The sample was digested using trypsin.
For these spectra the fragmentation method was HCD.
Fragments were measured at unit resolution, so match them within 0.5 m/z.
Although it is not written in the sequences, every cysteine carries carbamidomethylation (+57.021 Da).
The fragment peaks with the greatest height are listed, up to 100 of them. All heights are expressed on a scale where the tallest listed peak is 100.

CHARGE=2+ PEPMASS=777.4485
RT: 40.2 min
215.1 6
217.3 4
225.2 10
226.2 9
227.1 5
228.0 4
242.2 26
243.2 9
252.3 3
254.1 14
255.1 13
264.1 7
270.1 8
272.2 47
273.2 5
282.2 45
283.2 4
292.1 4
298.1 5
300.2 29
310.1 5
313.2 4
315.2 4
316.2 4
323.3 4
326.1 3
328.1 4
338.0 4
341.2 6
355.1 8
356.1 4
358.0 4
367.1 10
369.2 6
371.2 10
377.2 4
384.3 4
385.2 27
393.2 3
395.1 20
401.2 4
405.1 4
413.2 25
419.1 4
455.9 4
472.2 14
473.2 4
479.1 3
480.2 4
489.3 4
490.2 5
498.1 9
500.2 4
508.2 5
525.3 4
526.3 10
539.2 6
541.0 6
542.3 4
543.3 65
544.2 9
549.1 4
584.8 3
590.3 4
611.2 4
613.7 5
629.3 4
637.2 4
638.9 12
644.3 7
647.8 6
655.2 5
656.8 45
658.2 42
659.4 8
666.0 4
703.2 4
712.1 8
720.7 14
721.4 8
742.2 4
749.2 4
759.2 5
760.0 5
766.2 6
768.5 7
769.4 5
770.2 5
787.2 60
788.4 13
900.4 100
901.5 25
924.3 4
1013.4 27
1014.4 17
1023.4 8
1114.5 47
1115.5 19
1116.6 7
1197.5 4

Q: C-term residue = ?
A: Residue: arginine (R).

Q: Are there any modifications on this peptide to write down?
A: No modifications to list.

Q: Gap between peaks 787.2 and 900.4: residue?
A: The separation is 113.2, consistent with leucine or isoleucine (L/I) at residue mass 113.1.

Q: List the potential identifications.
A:
  LKPTTILEDATVPR 0.99

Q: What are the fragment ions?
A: 900.4: y8+ | 543.3: y5+ | 787.2: y7+ | 1114.5: y10+ | 272.2: y2+ | 656.8: y12++ | 658.2: y6+ | 1013.4: y9+ | 385.2: y7-H2O++ | 242.2: b2+ | 901.5: y8+ 13C | 1115.5: y10+ 13C | 1014.4: y9+ 13C | 472.2: y4+ | 254.1: y2-H2O+ | 788.4: y7+ 13C | 526.3: y5-NH3+ | 225.2: b2-NH3+ | 371.2: y3+ | 544.2: y5+ 13C | 712.1: y13-H2O++ | 473.2: y4+ 13C | 637.2: b6-NH3+ | 1197.5: y11-H2O+ | 525.3: y5-H2O+

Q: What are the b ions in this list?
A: b2.

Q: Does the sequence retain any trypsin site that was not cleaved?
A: No, none.

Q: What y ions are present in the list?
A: y2, y3, y4, y5, y6, y7, y8, y9, y10 and y12.

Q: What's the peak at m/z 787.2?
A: The annotation at m/z 787.2 is y7+, which stands for the last 7 residues (EDATVPR), charge 1+.